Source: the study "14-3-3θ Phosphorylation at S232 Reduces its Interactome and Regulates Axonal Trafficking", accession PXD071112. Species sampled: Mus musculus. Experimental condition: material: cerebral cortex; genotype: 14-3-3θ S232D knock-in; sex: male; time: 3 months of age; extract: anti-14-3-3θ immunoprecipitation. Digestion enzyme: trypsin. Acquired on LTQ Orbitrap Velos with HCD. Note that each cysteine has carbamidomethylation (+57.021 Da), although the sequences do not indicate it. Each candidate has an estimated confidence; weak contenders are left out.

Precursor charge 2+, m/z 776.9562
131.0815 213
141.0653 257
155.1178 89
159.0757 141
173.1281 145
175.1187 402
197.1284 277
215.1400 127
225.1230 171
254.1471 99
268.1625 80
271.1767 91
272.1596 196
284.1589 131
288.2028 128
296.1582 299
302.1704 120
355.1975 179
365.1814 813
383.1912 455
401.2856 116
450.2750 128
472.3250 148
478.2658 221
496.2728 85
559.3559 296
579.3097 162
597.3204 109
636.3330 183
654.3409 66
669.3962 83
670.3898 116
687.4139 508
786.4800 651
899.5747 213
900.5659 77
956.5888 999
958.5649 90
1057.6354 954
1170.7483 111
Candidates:
- [Gln->pyro-Glu]-QIASLTGLVQSALLR - 99%
Modifications: cyclisation to pyroglutamate on the N-terminus
Molecular formula: C69H121N19O21
Matched intensity: 93%
Backbone bonds with an ion: 13 of 14
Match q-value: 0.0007
Neutral mass: 1551.898 Da
Fragment matches:
| m/z | ion |
|---|---|
| 131.08 | int AS-CO |
| 141.07 | int AS-H2O |
| 159.08 | int AS |
| 175.12 | y(1) |
| 197.13 | a(2) |
| 215.14 | int LT |
| 225.12 | b(2) |
| 254.15 | int IAS-H2O |
| 268.16 | a(3) |
| 271.18 | y(2)-NH3 |
| 272.16 | int IAS |
| 284.16 | int SLT-H2O |
| 288.20 | y(2) |
| 296.16 | b(3) |
| 302.17 | int SLT |
| 355.20 | a(4) |
| 365.18 | b(4)-H2O |
| 383.19 | b(4) |
| 401.29 | y(3) |
| 472.33 | y(4) |
| 478.27 | b(5)-H2O |
| 496.27 | b(5) |
| 559.36 | y(5) |
| 579.31 | b(6)-H2O |
| 597.32 | b(6) |
| 636.33 | b(7)-H2O |
| 654.34 | b(7) |
| 669.40 | y(6)-H2O |
| 670.39 | y(6)-NH3 |
| 687.41 | y(6) |
| 786.48 | y(7) |
| 899.57 | y(8) |
| 956.59 | y(9) |
| 1057.64 | y(10) |